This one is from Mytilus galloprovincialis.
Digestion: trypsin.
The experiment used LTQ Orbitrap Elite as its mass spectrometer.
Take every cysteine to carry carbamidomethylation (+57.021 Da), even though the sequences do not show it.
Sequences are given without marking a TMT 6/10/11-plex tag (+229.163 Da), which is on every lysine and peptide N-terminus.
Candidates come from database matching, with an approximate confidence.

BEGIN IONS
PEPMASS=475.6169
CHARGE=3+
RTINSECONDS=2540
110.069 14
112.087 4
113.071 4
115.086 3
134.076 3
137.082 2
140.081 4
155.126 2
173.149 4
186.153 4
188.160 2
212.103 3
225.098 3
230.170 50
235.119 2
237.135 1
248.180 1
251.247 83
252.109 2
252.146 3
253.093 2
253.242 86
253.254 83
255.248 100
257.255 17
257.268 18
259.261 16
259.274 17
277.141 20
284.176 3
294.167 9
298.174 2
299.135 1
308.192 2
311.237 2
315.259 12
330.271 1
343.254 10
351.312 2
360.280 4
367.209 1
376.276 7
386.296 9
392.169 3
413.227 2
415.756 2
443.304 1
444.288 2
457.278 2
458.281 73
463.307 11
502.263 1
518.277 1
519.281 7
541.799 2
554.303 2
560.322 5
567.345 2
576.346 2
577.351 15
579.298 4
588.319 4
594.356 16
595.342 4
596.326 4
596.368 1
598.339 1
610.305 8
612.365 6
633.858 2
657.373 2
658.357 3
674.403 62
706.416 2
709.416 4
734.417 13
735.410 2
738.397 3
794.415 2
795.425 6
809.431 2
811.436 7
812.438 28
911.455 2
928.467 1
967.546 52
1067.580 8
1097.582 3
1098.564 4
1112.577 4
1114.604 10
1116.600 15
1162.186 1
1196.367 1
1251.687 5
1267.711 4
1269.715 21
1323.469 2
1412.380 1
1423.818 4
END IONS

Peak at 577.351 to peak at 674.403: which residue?
Spacing 97.052 -> proline (P), residue mass 97.053.

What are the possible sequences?
1. IDHRPNSK | confident

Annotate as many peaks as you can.
110.069 immonium H, 112.087 immonium R-NH3, 230.170 tag ion, 298.174 b3 2+, 299.135 PNS internal, 315.259 a1, 343.254 b1, 376.276 y1, 415.756 y5 2+, 458.281 b2, 463.307 y2, 541.799 y7 2+, 560.322 y3-NH3, 567.345 a3, 577.351 y3, 595.342 b3, 657.373 y4-NH3, 674.403 y4, 734.417 b4-NH3

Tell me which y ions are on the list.
y1, y2, y3, y4, y5 and y7.

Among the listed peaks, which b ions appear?
b1, b2 and b3.

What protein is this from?
Vitellogenin domain-containing protein (MGAL_10B068583, A0A8B6DJL7), residues 1187 to 1194.